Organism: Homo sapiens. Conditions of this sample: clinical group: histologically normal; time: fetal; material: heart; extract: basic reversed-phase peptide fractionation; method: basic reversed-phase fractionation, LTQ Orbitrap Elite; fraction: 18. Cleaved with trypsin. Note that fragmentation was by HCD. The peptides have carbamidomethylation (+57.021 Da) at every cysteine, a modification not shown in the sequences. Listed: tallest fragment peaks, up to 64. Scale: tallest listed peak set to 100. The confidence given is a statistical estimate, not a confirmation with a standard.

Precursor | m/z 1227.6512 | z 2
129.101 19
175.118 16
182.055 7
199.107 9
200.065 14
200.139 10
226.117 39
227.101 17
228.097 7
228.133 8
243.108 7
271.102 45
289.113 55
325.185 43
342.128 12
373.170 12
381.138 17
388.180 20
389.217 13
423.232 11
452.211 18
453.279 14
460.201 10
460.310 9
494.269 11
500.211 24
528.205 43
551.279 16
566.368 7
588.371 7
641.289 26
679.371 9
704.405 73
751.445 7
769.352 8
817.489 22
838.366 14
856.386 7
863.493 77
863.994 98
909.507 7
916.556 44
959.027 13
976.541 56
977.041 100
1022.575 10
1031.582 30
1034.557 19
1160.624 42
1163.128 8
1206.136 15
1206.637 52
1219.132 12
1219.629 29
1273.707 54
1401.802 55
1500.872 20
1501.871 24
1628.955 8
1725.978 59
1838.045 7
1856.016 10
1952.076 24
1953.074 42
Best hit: [Carbamyl]-SSAVDPEPQVKLEDVLPLAFTR
Confidence: 0.99
PTMs: carbamylation on the N-terminus
Molecular formula: C109H176N28O36
Monoisotopic mass: 2453.2802 Da
Intensity explained: 77%
Backbone bonds with an ion: 15 of 21
Protein: Heterochromatin protein 1-binding protein 3 (HP1BP3, Q5SSJ5)
Stretches of unproven order: S1-A3, P6-E7, P8-Q9, P17-L18, F20-T21
Identified fragments: [(175.118, "y1"), (199.107, "internal PE-CO"), (200.065, "b2-H2O"), (200.139, "internal QV-CO"), (226.117, "internal PQ"), (227.101, "internal PE"), (228.133, "internal QV"), (271.102, "b3-H2O"), (289.113, "b3"), (325.185, "internal PQV"), (342.128, "internal DPE"), (373.170, "internal SAVD"), (388.180, "b4"), (423.232, "y3"), (452.211, "internal PEPQ"), (453.279, "internal PQVK"), (494.269, "y4"), (551.279, "internal PEPQV"), (679.371, "internal PEPQVK"), (704.405, "y6"), (817.489, "y7"), (863.493, "y15(2+)"), (863.994, "y15(2+) M+1"), (916.556, "y8"), (976.541, "y17(2+)"), (977.041, "y17(2+) M+1"), (1031.582, "y9"), (1160.624, "y10"), (1219.132, "precursor-NH3(2+)"), (1219.629, "precursor-NH3(2+) M+1"), (1273.707, "y11"), (1401.802, "y12"), (1500.872, "y13"), (1501.871, "y13 M+1"), (1725.978, "y15"), (1952.076, "y17"), (1953.074, "y17 M+1")]